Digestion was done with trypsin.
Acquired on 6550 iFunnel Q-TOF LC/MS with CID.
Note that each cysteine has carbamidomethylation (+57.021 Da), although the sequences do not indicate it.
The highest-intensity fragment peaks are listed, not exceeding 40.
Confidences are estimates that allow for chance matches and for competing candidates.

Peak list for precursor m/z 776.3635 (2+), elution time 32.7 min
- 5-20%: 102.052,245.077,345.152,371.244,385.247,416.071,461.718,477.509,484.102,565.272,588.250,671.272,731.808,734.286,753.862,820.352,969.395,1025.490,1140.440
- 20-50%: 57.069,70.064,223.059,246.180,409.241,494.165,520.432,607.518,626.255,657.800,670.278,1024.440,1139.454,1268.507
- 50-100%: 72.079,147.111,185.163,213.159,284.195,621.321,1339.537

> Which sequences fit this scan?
{"VLAEDCDQPDYVK": "fairly high, 90%"}

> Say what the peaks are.
70.064	immonium P
72.079	immonium V
147.111	y1
185.163	a2
213.159	b2
245.077	internal-ED
246.180	y2
284.195	b3
409.241	y3
621.321	y5
626.255	y10-NH3++
670.278	y11++
1024.440	y8
1139.454	y9
1268.507	y10
1339.537	y11

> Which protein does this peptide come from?
40S ribosomal protein S12 (L484_013506, W9R0I8, Morus notabilis), residues 61 to 73.

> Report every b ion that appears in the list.
b2 and b3.

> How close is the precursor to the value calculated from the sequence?
Against the calculated m/z of 776.3534, the error is +13.0 ppm.